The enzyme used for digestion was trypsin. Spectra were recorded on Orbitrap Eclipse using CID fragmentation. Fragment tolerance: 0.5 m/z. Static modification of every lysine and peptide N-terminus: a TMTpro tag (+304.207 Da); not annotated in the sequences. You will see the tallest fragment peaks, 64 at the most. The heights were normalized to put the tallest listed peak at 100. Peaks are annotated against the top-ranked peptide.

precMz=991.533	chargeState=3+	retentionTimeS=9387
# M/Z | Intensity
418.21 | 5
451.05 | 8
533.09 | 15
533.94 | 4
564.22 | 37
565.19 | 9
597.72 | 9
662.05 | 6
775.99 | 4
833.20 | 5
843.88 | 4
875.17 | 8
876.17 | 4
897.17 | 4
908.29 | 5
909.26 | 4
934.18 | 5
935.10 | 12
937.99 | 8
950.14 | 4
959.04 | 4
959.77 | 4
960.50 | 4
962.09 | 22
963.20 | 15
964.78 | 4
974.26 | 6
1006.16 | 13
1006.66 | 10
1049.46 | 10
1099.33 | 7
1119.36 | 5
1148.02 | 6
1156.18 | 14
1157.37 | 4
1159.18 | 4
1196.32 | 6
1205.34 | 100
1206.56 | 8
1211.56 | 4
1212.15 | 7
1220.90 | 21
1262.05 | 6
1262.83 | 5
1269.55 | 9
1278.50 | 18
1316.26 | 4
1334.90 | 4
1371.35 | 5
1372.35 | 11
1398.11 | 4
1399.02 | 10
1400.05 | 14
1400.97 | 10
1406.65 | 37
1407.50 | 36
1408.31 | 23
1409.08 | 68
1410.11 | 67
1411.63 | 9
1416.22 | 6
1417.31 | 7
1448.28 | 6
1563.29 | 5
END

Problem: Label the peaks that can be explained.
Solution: {"y1 +K": 451.05, "y2 +I": 564.22, "y5 +PVD": 875.17, "y7(2+) +YR": 597.72, "y11(2+)": 843.88, "y14(2+) +PVQ": 1006.16, "y17(2+) +NGE": 1156.18, "y18(2+) +E": 1220.90, "y19(2+) +D": 1278.50, "b1 +L": 418.21, "b2 +D": 533.09, "b5 +ENG": 833.20, "b15(2+)": 1049.46, "b18(2+) +PVD": 1205.34, "y18-H2O(2+)": 1211.56, "b6 or b14-H2O(2+)": 962.09, "b2 M+1": 533.94, "y2 M+1": 565.19, "y5 M+1": 876.17}

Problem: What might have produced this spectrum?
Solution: LDENGEPVQYISEYRPVDIK
Reliability: very high

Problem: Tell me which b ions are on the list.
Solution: b1, b2, b5, b15 and b18.